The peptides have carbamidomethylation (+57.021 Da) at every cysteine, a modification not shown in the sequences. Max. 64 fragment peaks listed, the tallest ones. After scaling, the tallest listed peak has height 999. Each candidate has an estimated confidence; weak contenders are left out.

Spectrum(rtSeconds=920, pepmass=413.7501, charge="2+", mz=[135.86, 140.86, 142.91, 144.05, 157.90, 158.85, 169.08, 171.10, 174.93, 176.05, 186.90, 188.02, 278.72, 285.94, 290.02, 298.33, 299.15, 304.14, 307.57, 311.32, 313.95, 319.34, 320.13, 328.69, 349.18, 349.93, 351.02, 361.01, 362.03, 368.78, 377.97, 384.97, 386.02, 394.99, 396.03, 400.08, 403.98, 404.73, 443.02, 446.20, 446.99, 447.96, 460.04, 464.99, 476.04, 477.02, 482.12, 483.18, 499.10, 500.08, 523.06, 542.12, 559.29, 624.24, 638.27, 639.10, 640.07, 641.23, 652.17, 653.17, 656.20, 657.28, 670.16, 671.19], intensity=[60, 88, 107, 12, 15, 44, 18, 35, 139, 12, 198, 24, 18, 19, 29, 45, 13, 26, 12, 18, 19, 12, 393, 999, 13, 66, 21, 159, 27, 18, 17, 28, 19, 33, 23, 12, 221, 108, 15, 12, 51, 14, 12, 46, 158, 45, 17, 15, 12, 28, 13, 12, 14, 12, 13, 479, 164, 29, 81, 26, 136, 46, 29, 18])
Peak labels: 174.93 is y1 +R | 304.14 is y2 +E | 656.20 is y5 +PVR | 328.69 is y5^2+ | 171.10 is b2 +GI | 652.17 is b6 | 142.91 is a2 | 404.73 is p-H2O^2+ | 653.17 is b6 isotope | 657.28 is y5 isotope
Best hit: GIPVRER, 99%
Modified residues: none | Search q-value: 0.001

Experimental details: Sample from Escherichia coli. Experimental condition: material: cells. Cleaved with trypsin. Recorded with CID fragmentation (instrument: LTQ Orbitrap Elite). MS2 resolution: low (0.5 m/z tolerance).